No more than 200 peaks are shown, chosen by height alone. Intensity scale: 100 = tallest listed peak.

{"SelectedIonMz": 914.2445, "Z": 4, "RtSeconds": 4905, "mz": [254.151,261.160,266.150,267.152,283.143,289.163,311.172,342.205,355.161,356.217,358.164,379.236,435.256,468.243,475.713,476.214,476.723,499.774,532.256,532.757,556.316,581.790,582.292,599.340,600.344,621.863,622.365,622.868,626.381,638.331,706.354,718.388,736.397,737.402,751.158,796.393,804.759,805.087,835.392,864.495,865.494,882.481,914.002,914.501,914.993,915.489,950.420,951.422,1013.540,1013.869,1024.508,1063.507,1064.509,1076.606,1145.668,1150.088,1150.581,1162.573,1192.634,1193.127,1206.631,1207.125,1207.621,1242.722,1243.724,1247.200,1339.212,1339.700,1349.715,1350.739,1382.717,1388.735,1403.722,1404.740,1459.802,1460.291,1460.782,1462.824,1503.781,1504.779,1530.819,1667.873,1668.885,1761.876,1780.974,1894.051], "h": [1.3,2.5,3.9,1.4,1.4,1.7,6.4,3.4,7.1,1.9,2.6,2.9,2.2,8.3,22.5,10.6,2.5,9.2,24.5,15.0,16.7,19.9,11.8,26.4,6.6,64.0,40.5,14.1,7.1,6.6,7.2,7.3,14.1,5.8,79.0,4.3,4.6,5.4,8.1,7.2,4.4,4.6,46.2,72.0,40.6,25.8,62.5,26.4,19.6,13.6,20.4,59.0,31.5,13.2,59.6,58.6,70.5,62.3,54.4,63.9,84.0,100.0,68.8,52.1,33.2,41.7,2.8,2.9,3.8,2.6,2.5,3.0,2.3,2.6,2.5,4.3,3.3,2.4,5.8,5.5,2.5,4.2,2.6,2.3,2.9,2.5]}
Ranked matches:
  YRGSEIEDLVLLDEEARPVNLPPALKHPQELL, 0.99
Formula: C164H265N43O51
Precursor mass error: +0.7 ppm
Share of listed intensity explained: 66%
Protein's organism: Mus musculus
Observed mass: 3652.949 Da
What each peak is:
599.340  y5
736.397  y6 +H
864.495  y7 +K
1145.668  y10 +PAL
1242.722  y11 +P
621.863  y11 2+
1667.873  y30 2+
706.354  b6
835.392  b7 +E
950.420  b8 +D
475.713  b8 2+
1063.507  b9 +L
532.256  b9 2+
1162.573  b10 +V
581.790  b10 2+
638.331  b11 2+ +L
1388.735  b12 +L
1503.781  b13 +D
1761.876  b15 +EE
1150.088  b20 2+
1206.631  b21 2+ +L
804.759  b21 3+
1339.212  b24 2+ +PPA
1459.802  b26 2+ +LK
356.217  y3-H2O
718.388  y6-H2O
266.150  internal-PPA
311.172  internal-PVN
342.205  internal-LLD
355.161  internal-PQE
379.236  internal-LPPA
468.243  internal-PQEL
267.152  internal-PPA isotope
476.214  b8 2+ isotope
532.757  b9 2+ isotope
582.292  b10 2+ isotope
600.344  y5 isotope
622.365  y11 2+ isotope
622.868  y11 2+ 2nd isotope
737.402  y6 isotope
805.087  b21 3+ isotope
865.494  y7 isotope
951.422  b8 isotope
1064.509  b9 isotope
1150.581  b20 2+ isotope
1207.125  b21 2+ isotope
1207.621  b21 2+ 2nd isotope
1243.724  y11 isotope
1504.779  b13 isotope

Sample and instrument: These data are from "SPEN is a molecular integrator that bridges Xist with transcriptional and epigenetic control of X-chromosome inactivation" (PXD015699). Taxonomy: Mus musculus. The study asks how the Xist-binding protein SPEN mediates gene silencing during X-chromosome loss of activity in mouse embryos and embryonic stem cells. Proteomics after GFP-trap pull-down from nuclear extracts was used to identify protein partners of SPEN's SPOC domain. The sample: material: nuclear extract; extract: GFP-trap immunoprecipitate. Digestion protease: trypsin. Spectra from Q Exactive HF-X, fragmentation method HCD.